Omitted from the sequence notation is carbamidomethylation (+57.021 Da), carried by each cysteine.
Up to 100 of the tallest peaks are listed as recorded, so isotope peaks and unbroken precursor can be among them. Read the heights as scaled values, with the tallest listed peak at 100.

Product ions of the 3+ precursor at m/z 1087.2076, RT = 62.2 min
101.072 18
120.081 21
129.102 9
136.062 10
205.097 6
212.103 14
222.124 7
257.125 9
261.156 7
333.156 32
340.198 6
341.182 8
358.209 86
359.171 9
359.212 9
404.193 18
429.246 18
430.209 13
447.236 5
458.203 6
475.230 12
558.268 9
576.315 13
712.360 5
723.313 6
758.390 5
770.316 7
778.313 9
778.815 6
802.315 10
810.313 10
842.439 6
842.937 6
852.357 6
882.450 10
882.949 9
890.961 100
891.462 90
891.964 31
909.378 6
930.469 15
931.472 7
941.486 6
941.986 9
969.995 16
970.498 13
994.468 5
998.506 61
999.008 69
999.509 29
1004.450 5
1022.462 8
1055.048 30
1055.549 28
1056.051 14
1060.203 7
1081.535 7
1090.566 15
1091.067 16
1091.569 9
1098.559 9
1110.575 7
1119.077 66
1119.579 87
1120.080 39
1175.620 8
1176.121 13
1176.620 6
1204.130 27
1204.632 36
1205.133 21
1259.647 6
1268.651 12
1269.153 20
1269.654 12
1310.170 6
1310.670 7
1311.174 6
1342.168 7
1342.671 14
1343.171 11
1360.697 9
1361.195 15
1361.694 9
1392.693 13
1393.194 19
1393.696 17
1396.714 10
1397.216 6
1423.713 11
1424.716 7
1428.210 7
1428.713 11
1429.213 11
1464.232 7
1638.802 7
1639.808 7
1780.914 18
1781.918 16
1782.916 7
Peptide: FGQAATM[Oxidation]EGIGAIGGTPPAFNRPAPGAEFAPNK via the M+1 peak (fairly high)
Formula: C145H220N40O44S
Monoisotopic mass: 3257.5928 Da
Intensity explained: 89%
Bond coverage: 22 of 32
Precursor neutral mass: 3258.601 Da (M+1 peak)
Annotation:
890.961 → y17^2+
891.462 → y17^2+ 13C
1119.579 → y23^2+ 13C
358.209 → y3
999.008 → y20^2+ 13C
1119.077 → y23^2+
998.506 → y20^2+
1120.080 → y23^2+ 13C2
1204.632 → y25^2+ 13C
333.156 → b3
891.964 → y17^2+ 13C2
1055.048 → y21^2+
999.509 → y20^2+ 13C2
1055.549 → y21^2+ 13C
1204.130 → y25^2+
120.081 → imm F
1205.133 → y25^2+ 13C2
1269.153 → y26^2+ 13C
1393.194 → y28^2+ 13C
429.246 → y4
101.072 → imm Q
404.193 → b4
1780.914 → y17
1393.696 → y28^2+ 13C2
1781.918 → y17 13C
1091.067 → y22^2+ 13C
969.995 → y19^2+
1361.195 → y28-CH4SO^2+ 13C
1090.566 → y22^2+
930.469 → y9
1056.051 → y21^2+ 13C2
212.103 → internal PN
430.209 → internal PAFN
1392.693 → y28^2+
970.498 → y19^2+ 13C
1176.121 → y24^2+ 13C
576.315 → y5
1268.651 → y26^2+
475.230 → b5
1269.654 → y26^2+ 13C2
1429.213 → y29^2+ 13C2
1428.713 → y29^2+ 13C
882.450 → y17-NH3^2+
1361.694 → y28-CH4SO^2+ 13C2
1360.697 → y28-CH4SO^2+
882.949 → y17-NH3^2+ 13C
1091.569 → y22^2+ 13C2
941.986 → y18^2+ 13C
558.268 → b6-H2O
129.102 → y1-H2O
257.125 → internal GQA
359.212 → y3 13C
1098.559 → y11
1022.462 → b10
1175.620 → y24^2+
341.182 → y3-NH3
1110.575 → y23-NH3^2+
931.472 → y9 13C
261.156 → y2
1782.916 → y17 13C2
1428.210 → y29^2+
852.357 → b8
340.198 → y3-H2O
941.486 → y18^2+
909.378 → b9
842.439 → y16^2+
458.203 → b5-NH3
1259.647 → y26-H2O^2+
842.937 → y16^2+ 13C
1176.620 → y24^2+ 13C2
723.313 → b7
205.097 → b2
447.236 → a5
1004.450 → b10-H2O
994.468 → a10
758.390 → y14^2+

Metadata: Material from Mus musculus was analysed. The sample: material: brain hemisphere dissociated cells; genotype: wild type (R6/2 littermate); treatment: UV cross-linked (254 nm); extract: oligo(dT) pull-down of RNA-bound peptides; method: Q Exactive HF, C18 nanoLC, DDA. Digested with trypsin. Acquired with HCD fragmentation.